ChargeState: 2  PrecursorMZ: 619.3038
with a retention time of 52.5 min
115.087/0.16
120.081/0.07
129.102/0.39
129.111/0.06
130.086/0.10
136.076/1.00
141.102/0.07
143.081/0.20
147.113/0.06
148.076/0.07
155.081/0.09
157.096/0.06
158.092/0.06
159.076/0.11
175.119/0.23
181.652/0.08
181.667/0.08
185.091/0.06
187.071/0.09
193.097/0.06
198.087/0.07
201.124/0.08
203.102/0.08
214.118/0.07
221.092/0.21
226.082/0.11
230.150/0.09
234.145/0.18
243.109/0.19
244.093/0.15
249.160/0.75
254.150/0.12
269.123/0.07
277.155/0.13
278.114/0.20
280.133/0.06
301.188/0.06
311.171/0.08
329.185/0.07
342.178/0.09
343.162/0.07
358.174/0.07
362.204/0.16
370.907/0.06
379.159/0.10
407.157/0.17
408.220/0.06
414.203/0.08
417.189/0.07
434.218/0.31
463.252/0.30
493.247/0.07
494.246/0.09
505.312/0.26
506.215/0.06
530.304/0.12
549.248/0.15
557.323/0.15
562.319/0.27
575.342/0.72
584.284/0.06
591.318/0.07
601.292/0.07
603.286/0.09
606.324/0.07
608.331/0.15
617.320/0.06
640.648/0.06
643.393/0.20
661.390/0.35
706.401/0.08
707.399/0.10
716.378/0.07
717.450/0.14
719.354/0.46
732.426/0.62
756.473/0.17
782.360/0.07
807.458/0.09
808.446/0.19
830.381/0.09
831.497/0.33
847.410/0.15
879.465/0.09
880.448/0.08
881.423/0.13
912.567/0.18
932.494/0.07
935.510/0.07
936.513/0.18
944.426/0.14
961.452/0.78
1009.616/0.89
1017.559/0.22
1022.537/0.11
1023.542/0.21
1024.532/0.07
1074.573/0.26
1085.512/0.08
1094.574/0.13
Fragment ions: 136.076 (imm Y), 158.092 (y1-NH3), 175.119 (y1), 249.160 (a2), 277.155 (b2), 342.178 (int(NQV)), 417.189 (y3-NH3), 434.218 (y3), 549.248 (y4), 719.354 (y6), 830.381 (y7-NH3), 847.410 (y7), 944.426 (y8-NH3), 961.452 (y8)
What it could be:
1) YINQVADQMR 0.99
Error: +0.8 ppm | Share of listed intensity explained: 26% | Bond coverage: 6 of 9 | From protein: Probable 5-oxoprolinase OplA (5-oxo-L-prolinase) (Pyroglutamase) (5-OPASE) (oplA, P95223) | Residues: 219-228 | Taxon: Mycobacterium tuberculosis | Order not fixed by the main ion series: Y1-I2, V5-A6, Q8-M9
Likely interfering peptide: YGGEVAVVTGASK/2 at m/z 619.32, with 147.113 (y1), 221.092 (b2), 234.145 (y2), 278.114 (b3), 362.204 (y4), 407.157 (b4), 463.252 (y5), 562.319 (y6), 661.390 (y7), 732.426 (y8), 831.497 (y9), 1017.559 (y11), 1074.573 (y12)

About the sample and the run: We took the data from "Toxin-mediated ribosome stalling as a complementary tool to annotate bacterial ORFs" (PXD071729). Source species: Mycobacterium tuberculosis H37Rv. The proteins had been digested by trypsin. What were the spectra measured on? Orbitrap Eclipse.